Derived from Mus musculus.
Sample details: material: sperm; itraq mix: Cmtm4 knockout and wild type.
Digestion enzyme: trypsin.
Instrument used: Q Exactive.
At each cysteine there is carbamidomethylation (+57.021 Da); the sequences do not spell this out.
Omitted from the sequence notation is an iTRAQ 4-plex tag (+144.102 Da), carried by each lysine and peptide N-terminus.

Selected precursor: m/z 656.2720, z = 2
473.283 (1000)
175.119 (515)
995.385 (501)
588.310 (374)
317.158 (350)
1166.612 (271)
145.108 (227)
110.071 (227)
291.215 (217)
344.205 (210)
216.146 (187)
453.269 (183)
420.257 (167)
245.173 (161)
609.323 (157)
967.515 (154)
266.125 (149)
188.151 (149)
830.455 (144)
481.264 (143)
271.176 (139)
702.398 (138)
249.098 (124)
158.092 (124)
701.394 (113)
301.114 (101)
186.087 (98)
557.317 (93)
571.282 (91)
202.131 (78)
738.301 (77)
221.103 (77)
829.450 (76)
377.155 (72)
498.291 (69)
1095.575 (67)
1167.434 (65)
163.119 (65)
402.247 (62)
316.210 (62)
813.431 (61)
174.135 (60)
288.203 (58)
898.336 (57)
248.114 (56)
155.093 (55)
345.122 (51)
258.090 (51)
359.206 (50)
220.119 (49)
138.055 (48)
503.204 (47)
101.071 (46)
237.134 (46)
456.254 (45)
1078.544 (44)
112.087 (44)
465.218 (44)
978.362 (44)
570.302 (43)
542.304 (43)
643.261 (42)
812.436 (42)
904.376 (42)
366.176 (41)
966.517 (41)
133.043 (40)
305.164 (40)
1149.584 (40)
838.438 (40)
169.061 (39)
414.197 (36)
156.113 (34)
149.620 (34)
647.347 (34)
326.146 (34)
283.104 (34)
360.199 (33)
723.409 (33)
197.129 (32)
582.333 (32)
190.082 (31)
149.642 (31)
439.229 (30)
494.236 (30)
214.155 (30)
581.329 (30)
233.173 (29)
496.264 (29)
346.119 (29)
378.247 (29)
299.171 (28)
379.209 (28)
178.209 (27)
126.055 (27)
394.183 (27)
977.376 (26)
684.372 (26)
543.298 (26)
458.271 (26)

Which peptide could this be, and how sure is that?
GDPCSMCGQR - 99%

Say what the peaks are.
101.071 is Imm-Q, 112.087 is Imm-R-NH3, 133.043 is Imm-C(cam), 145.108 is tag ion, 158.092 is y1-NH3, 174.135 is a1, 175.119 is y1, 202.131 is b1, 317.158 is b2, 345.122 is internal-PCS, 346.119 is internal-CGQ, 360.199 is y3, 503.204 is y4-NH3, 643.261 is b5-H2O, 738.301 is y6, 898.336 is y7, 977.376 is y8-H2O, 978.362 is y8-NH3, 995.385 is y8

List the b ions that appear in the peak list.
b1 and b2.